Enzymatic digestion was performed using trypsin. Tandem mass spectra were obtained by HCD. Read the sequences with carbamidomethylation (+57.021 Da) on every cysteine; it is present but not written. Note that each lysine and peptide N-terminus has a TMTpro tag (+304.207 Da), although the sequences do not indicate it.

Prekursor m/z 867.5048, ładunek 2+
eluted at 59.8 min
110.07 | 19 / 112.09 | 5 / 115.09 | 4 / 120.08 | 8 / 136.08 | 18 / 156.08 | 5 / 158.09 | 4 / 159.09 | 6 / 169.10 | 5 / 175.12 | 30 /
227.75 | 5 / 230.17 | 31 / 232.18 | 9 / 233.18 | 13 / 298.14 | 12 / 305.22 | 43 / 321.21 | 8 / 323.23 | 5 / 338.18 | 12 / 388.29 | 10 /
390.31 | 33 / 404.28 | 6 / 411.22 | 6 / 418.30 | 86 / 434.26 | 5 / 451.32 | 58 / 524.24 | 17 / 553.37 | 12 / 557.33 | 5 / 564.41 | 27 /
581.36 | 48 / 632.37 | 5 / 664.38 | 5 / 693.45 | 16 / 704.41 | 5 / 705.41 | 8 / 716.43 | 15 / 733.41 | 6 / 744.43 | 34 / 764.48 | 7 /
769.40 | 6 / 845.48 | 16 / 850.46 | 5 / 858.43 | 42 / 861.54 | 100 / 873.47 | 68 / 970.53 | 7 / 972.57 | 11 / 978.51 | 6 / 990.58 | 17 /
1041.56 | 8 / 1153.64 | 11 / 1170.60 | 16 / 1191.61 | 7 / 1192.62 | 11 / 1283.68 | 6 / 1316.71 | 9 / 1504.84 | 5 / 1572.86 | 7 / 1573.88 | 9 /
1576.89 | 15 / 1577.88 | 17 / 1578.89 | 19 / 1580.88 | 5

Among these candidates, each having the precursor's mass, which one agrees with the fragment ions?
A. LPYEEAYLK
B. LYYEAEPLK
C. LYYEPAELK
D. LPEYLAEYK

It's C: LYYEPAELK. Ion types: b and y; matched: 6 for A, 12 for B, 16 for C and 4 for D.

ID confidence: near certain, 99%
What each peak is:
  136.08 immonium Y
  169.10 PA internal
  298.14 EPA internal
  305.22 cleaved tag
  390.31 a1
  411.22 PAEL internal
  418.30 b1
  451.32 y1
  553.37 a2
  564.41 y2
  581.36 b2
  693.45 y3
  716.43 a3
  744.43 b3
  764.48 y4
  845.48 a4
  861.54 y5
  873.47 b4
  970.53 b5
  972.57 y6-H2O
  990.58 y6
  1041.56 b6
  1153.64 y7
  1170.60 b7
  1283.68 b8
  1316.71 y8